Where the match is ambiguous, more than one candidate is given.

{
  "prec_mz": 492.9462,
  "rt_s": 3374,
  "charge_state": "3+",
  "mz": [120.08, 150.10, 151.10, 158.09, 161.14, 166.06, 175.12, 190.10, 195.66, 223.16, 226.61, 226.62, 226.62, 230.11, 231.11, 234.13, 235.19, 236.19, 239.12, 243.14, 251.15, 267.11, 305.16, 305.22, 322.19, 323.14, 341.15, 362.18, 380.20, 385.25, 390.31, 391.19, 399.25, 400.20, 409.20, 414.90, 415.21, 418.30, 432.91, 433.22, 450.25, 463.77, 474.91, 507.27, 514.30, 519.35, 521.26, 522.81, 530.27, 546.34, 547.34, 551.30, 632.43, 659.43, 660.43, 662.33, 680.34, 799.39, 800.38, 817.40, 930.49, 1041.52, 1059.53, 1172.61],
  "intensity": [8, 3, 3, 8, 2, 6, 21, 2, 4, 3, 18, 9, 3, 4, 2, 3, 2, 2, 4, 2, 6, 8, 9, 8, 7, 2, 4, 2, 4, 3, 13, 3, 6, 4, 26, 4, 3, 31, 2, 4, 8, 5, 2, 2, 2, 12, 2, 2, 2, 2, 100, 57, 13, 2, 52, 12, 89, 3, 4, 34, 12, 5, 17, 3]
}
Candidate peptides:
  [TMTpro]-IELHETQFR - confident, 99%
Elemental formula: C60[13C]7H106N16[15N]2O19 | Theoretical neutral mass: 1475.8057 Da | Precursor mass error: +7.5 ppm | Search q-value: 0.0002 | Protein: Calcipressin-2 (Rcan2, Q9JHG2) | Position in protein: 69-77 | Species: Mus musculus | Precursor neutral mass: 1475.817 Da | Stretches of unproven order: none
Annotated peaks: 120.08 [immonium F] | 158.09 [y1-NH3] | 175.12 [y1] | 223.16 [int LH-CO] | 230.11 [int TQ] | 239.12 [int HE-CO] | 243.14 [int EL] | 251.15 [int LH] | 267.11 [int HE] | 305.16 [y2-NH3] | 305.22 [intact tag] | 322.19 [y2] | 362.18 [int ELH-H2O] | 380.20 [int ELH] | 390.31 [a1] | 399.25 [b4^2+] | 400.20 [y6-H2O^2+] | 409.20 [y6^2+] | 418.30 [b1] | 433.22 [y3-NH3] | 450.25 [y3] | 463.77 [b5^2+] | 514.30 [b6^2+] | 519.35 [a2] | 521.26 [y8-H2O^2+] | 530.27 [y8^2+] | 547.34 [b2] | 551.30 [y4] | 632.43 [a3] | 660.43 [b3] | 662.33 [y5-H2O] | 680.34 [y5] | 799.39 [y6-H2O] | 800.38 [y6-NH3] | 817.40 [y6] | 930.49 [y7] | 1041.52 [y8-H2O] | 1059.53 [y8]

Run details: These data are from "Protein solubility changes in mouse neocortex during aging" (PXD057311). The sample was obtained from Mus musculus. The proteins were cleaved with trypsin. Acquisition: HCD on Orbitrap Exploris 480.